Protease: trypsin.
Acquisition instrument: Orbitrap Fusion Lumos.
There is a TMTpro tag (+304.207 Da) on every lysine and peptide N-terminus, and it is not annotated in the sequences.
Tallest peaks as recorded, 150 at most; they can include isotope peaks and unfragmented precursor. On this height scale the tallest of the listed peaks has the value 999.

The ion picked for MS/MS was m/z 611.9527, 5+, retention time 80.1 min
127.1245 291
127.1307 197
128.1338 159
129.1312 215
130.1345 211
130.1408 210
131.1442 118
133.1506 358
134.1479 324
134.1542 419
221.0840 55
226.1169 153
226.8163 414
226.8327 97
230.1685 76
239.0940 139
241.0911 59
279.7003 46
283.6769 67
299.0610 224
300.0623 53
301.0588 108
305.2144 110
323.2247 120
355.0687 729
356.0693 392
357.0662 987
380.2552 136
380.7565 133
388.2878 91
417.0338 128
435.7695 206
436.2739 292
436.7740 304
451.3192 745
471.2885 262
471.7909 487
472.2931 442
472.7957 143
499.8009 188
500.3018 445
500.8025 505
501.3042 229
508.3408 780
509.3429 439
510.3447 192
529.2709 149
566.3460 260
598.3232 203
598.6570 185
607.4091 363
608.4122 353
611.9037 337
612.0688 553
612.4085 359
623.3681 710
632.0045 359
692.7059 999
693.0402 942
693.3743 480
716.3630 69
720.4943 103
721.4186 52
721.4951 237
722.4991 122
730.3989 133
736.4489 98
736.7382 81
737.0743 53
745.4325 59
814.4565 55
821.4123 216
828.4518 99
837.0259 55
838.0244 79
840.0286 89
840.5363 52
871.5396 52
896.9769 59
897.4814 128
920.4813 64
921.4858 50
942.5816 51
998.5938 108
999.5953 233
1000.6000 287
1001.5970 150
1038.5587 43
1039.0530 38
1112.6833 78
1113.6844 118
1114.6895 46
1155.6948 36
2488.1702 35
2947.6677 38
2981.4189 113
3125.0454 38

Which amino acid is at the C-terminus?
The residue is lysine (K).

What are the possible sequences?
  WGASDVHFVRPVHTVTLLLGDK | 99%

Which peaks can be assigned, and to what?
m/z 127.1245: reporter
m/z 127.1307: reporter
m/z 128.1338: reporter
m/z 129.1312: reporter
m/z 130.1345: reporter
m/z 130.1408: reporter
m/z 131.1442: reporter
m/z 133.1506: reporter
m/z 134.1479: reporter
m/z 134.1542: reporter
m/z 283.6769: y2^2
m/z 305.2144: whole tag
m/z 451.3192: y1
m/z 529.2709: b7^2
m/z 566.3460: y2
m/z 598.3232: b13^3
m/z 598.6570: b13^3 13C
m/z 623.3681: y3
m/z 632.0045: b14^3
m/z 730.3989: b10^2
m/z 736.4489: y4
m/z 821.4123: b5
m/z 828.4518: b12^2
m/z 896.9769: b13^2
m/z 920.4813: b6
m/z 921.4858: b6 13C
m/z 1038.5587: b16-H2O^2
m/z 1039.0530: b16-H2O^2 13C

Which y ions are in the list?
y1, y2, y3 and y4.